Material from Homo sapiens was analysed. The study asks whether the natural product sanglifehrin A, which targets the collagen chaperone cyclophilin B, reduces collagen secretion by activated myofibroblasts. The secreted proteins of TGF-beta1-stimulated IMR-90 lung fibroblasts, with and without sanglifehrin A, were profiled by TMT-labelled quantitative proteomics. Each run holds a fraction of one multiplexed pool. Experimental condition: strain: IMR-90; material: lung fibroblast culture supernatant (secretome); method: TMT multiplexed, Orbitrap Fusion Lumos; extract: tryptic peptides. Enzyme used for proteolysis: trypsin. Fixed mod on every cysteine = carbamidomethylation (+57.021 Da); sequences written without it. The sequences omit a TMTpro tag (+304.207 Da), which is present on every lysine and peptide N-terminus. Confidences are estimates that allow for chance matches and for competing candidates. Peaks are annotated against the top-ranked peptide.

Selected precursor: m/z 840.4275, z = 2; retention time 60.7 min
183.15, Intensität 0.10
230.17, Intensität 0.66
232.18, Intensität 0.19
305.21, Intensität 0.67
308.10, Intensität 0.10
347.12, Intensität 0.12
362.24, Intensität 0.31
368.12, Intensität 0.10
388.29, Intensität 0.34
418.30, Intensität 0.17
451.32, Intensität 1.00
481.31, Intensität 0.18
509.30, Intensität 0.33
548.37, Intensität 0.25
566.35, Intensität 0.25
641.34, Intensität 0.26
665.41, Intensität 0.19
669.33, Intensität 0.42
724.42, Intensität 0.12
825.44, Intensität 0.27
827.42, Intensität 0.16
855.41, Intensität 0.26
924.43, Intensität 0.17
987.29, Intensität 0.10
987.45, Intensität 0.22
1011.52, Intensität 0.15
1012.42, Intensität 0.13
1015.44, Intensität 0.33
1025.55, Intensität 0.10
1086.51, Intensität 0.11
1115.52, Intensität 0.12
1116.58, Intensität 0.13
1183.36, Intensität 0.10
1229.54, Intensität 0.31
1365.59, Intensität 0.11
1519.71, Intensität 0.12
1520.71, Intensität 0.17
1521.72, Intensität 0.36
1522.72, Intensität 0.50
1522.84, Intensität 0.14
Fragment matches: 451.32 y1 | 566.35 y2 | 665.41 y3 | 825.44 y4 | 1011.52 y5 | 362.24 b1 | 509.30 b2 | 669.33 b3 | 855.41 b4 | 1015.44 b5 | 1229.54 b7 | 481.31 a2 | 641.34 a3 | 827.42 a4 | 987.45 a5 | 308.10 internal-FC | 347.12 internal-CW | 305.21 whole tag
Peptide call: GFCWCVDK
Confidence: 99%
Close rivals: none
Modified residues: only the fixed ones
Formula: C63[13C]14H116N14[15N]4O19S2
Mass error: -3.1 ppm
Cleavages seen: 7 of 7
Protein match: Insulin-like growth factor-binding protein 3 (IGFBP3, P17936)
Residues: 260-267
Species: Homo sapiens
Stretches of unproven order: none